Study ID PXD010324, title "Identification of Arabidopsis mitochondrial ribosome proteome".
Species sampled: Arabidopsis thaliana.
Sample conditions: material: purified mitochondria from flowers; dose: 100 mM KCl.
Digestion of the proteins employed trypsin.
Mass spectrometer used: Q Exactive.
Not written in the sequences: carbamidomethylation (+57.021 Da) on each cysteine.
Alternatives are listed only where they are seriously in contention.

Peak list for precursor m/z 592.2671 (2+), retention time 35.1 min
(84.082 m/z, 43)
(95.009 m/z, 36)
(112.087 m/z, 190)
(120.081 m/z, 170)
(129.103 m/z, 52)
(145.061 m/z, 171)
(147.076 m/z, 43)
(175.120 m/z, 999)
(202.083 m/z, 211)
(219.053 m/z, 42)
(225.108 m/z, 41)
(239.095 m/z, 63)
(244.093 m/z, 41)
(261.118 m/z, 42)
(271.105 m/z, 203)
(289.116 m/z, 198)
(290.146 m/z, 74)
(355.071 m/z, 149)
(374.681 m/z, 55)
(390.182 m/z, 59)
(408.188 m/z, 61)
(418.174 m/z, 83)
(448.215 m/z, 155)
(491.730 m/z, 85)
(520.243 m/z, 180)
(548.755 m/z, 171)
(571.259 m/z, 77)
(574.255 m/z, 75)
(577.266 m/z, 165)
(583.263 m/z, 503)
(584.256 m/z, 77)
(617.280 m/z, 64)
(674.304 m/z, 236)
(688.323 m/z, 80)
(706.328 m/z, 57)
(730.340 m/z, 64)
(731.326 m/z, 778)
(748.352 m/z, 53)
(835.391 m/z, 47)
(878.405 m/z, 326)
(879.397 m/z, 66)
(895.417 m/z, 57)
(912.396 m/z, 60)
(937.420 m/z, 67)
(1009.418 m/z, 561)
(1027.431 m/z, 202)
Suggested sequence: SGGSFGGGMRDR (0.99)
PTMs: none
Theoretical neutral mass: 1182.5200 Da
Precursor mass error: -0.3 ppm
Share of listed intensity explained: 78%
Bond coverage: 7 of 11
Precursor neutral mass: 1182.520 Da
Labelled peaks: 112.087: immonium R-NH3 | 120.081: immonium F | 145.061: b2 | 175.120: y1 | 202.083: b3 | 261.118: a4 | 271.105: b4-H2O | 289.116: b4 | 290.146: y2 | 374.681: y7^2 | 418.174: b5-H2O | 448.215: y8^2 | 491.730: y9^2 | 520.243: y10^2 | 548.755: y11^2 | 583.263: precursor-H2O^2 | 617.280: y5-NH3 | 674.304: y6-NH3 | 730.340: y7-H2O | 731.326: y7-NH3 | 748.352: y7 | 878.405: y8-NH3 | 895.417: y8 | 1009.418: b11